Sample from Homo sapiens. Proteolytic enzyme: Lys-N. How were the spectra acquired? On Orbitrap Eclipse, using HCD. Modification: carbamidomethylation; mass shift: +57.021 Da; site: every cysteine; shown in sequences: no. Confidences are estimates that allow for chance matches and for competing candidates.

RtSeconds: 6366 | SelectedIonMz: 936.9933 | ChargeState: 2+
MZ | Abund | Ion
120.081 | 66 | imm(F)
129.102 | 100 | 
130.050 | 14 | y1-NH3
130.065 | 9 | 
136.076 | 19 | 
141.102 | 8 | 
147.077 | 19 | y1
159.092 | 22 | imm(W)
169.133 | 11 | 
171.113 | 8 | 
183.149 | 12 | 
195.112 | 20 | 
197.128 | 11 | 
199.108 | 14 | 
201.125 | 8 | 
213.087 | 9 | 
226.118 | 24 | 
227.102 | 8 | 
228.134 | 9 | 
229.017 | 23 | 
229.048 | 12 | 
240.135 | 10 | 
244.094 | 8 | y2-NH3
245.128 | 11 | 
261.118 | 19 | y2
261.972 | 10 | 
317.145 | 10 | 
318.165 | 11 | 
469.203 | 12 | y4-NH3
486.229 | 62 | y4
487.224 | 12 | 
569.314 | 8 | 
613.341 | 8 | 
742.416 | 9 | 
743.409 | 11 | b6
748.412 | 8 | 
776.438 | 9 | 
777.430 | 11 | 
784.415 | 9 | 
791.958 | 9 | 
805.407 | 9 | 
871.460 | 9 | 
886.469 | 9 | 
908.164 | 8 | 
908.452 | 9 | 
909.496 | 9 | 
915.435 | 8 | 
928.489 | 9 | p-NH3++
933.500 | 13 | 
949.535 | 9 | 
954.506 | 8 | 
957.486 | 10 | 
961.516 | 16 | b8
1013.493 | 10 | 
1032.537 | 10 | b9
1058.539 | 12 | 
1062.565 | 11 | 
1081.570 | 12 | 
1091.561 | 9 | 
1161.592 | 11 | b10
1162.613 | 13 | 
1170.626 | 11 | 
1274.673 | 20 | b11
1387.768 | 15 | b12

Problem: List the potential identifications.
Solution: KTIDWVAFAEIIPQNQ (very strong, 99%)

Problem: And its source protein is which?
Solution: ATP synthase peripheral stalk subunit d, mitochondrial (ATP5PD, O75947), residues 9 to 24.

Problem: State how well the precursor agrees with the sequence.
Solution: Calc. m/z 936.9964, error -3.3 ppm.

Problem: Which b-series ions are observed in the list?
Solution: b6, b8, b9, b10, b11 and b12.